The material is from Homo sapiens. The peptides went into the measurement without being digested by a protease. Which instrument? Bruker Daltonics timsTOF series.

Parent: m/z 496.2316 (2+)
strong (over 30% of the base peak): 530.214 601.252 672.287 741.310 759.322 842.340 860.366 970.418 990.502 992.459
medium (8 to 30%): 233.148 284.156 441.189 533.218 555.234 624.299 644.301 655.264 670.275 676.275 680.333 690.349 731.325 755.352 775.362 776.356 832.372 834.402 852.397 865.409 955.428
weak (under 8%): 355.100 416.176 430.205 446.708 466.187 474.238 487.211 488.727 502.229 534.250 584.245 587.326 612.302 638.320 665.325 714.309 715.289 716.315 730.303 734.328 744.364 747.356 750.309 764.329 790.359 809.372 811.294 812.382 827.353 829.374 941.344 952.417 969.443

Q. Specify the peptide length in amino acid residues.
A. It contains 9 residues.

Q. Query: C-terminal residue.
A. Leucine or isoleucine (L/I)

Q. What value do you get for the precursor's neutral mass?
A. From (m/z − 1.00728) × 2 we get 990.449 Da.

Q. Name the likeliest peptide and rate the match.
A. REEDAASTL (99%)

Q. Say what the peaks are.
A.
| m/z | ion |
|---|---|
| 233.148 | y2 |
| 530.214 | b4 |
| 601.252 | b5 |
| 644.301 | a6 |
| 655.264 | b6-NH3 |
| 672.287 | b6 |
| 731.325 | a7 |
| 741.310 | b7-H2O |
| 759.322 | b7 |
| 832.372 | a8 |
| 860.366 | b8 |

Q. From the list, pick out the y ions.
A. y2.